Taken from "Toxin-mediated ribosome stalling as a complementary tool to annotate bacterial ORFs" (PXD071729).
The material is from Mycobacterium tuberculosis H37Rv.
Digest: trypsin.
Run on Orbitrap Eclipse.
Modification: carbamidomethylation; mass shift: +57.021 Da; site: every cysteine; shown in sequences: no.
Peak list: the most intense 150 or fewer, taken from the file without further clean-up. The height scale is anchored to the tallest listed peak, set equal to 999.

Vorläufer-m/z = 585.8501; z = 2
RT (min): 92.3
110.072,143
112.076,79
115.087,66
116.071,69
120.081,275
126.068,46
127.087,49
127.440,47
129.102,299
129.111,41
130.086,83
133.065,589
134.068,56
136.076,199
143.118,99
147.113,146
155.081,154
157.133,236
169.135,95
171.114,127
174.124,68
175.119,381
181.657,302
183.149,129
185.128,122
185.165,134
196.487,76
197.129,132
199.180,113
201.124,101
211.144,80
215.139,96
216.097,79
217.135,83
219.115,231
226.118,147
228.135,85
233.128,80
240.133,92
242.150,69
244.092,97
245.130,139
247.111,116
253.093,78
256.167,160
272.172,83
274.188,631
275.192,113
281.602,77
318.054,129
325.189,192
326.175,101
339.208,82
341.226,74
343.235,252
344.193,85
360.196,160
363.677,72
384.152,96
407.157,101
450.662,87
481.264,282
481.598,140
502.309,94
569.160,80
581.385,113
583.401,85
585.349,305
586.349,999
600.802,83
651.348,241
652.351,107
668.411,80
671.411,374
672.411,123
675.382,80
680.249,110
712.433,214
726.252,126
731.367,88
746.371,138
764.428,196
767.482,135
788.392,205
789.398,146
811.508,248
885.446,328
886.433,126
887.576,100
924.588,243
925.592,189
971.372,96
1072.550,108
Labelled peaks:
175.12  y1 +R
272.17  y2 +P
583.40  y5 +VVL
712.43  y6 +E
811.51  y7 +V
924.59  y8 +L
247.11  b2 +M[Oxidation]V
360.20  b3 +L
219.12  a2
925.59  y8 13C
Proposed sequence: M[Oxidation]VLVEVVLPR, 90%
Modified residues: oxidation on M1 | Formula: C53H95N13O14S | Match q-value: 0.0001 | Protein: Alpha-keto-acid decarboxylase (kdc, P9WG37) | Protein positions: 534-543 | Protein's organism: Mycobacterium tuberculosis | Neutral mass: 1169.686 Da | Stretches of unproven order: M1-V2, V6-L8